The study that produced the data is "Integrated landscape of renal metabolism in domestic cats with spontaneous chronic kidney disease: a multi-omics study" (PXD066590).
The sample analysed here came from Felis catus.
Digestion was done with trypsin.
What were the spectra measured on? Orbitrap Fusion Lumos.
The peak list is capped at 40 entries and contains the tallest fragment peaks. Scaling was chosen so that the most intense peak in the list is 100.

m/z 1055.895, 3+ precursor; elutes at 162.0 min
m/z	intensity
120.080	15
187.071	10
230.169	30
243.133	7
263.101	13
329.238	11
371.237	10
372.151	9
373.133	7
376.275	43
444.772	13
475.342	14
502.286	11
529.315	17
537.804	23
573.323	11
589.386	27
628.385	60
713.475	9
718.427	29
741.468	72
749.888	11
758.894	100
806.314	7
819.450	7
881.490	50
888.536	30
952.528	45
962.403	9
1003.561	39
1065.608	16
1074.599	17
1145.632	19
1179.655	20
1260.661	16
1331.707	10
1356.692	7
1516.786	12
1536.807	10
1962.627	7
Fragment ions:
120.080 → Imm-F
187.071 → internal DA
230.169 → whole tag
243.133 → internal IE
263.101 → internal FD
329.238 → b1
372.151 → internal ADAN
373.133 → internal DAAD
376.275 → y1
475.342 → y2
529.315 → b3
589.386 → y3
628.385 → b4
713.475 → a5
718.427 → y4
741.468 → b5
881.490 → y5
888.536 → b6
952.528 → y6
1003.561 → b7
1065.608 → y7
1074.599 → b8
1145.632 → b9
1179.655 → y8
1260.661 → b10
1331.707 → b11
1516.786 → b13
1536.807 → y11
Sequence: (+229.16)-VAEVLFDAADANAIEEVNLAYENVK(+229.16)
ID confidence: 99%
Mods: a TMT 6/10/11-plex tag on the N-terminus and a TMT 6/10/11-plex tag on K25 | Formula: C136[13C]8H227N31[15N]2O46 | Share of listed intensity explained: 75% | Bond coverage: 20 of 24 | Source protein: AAA+ ATPase domain-containing protein (DYNC1H1, A0ABI7XU61) | Organism: Felis catus | Neutral mass: 3164.663 Da